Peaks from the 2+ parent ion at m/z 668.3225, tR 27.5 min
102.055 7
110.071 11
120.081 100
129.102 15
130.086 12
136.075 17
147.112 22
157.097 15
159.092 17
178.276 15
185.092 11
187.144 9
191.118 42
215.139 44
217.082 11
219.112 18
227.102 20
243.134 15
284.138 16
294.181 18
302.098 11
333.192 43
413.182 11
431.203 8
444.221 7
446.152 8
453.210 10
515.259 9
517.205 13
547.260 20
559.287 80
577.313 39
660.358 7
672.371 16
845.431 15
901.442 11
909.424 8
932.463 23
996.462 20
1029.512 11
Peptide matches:
1. LEPSANM(+15.99)PWFK [99%]
Modifications: oxidation on M7
Chemical formula: C62H90N14O17S
Theoretical neutral mass: 1334.6329 Da
Precursor error: -1.8 ppm
Intensity explained: 51%
Cleavages seen: 6 of 10
Precursor neutral mass: 1334.630 Da
Matched peaks: immonium E (102.06) | immonium F (120.08) | y(1)-H2O (129.10) | y(1)-NH3 (130.09) | y(1) (147.11) | immonium W (159.09) | a(2) (215.14) | b(2) (243.13) | y(2) (294.18) | y(9)-CH4SO^2 (515.26) | PSANM(+15.99) internal (517.21) | y(9)^2 (547.26) | y(4) (577.31) | y(7)-CH4SO (845.43) | y(7) (909.42) | y(8)-CH4SO (932.46) | y(8) (996.46) | y(9)-CH4SO (1029.51)

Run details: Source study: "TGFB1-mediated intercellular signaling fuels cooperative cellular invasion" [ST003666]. Material from Homo sapiens was analysed. The study asks how leader and follower cell subpopulations, isolated from a collectively invading cancer cell population by image-guided selection (SaGA), communicate during cooperative invasion. Conditioned media from the two subpopulations were compared by label-free proteomics to define differences in their secreted proteins. Conditioned media from leader and follower cultures; label-free LC-MS/MS proteomics on Orbitrap Fusion Lumos, searched against human UniProtKB/Swiss-Prot. Sample conditions: material: conditioned medium; strain: leader subpopulation. Proteins were subjected to digestion with trypsin. These are HCD spectra acquired on Thermo Orbitrap Fusion Lumos Tribrid.